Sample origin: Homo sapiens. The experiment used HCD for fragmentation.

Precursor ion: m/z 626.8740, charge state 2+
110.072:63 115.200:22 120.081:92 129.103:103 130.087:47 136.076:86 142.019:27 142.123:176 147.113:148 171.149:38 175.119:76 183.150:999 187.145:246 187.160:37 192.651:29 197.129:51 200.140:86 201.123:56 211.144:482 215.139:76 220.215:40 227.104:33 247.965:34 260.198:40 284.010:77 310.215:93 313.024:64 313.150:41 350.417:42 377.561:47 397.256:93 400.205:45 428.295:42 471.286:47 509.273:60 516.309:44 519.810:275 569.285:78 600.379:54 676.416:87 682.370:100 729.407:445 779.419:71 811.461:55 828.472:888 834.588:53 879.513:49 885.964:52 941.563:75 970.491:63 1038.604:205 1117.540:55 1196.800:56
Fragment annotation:
  147.113 y1 +K
  260.198 y2 +I
  397.256 y3 +H
  729.407 y6 +FNA
  828.472 y7 +V
  941.563 y8 +I
  471.286 y8²⁺
  1038.604 y9 +P
  519.810 y9²⁺
  215.139 b2 +IT
  129.103 y1-H2O
  130.087 y1-NH3
  811.461 y7-NH3
  197.129 b2-H2O
  187.145 a2
  183.150 internal PI-CO
  211.144 internal PI
  310.215 internal PIV
  110.072 immonium H
  120.081 immonium F
Possible peptides: {"ITPIVFNAHIK": "99%"}
Molecular formula: C60H97N15O14
Monoisotopic mass: 1251.7339 Da
Matched intensity: 70%
From protein: Dihydrolipoyllysine-residue acetyltransferase component of pyruvate dehydrogenase complex, mitochondrial (DLAT, P10515)
Residues: 522-532
Residues the ladder does not order: I1-T2, F6-A8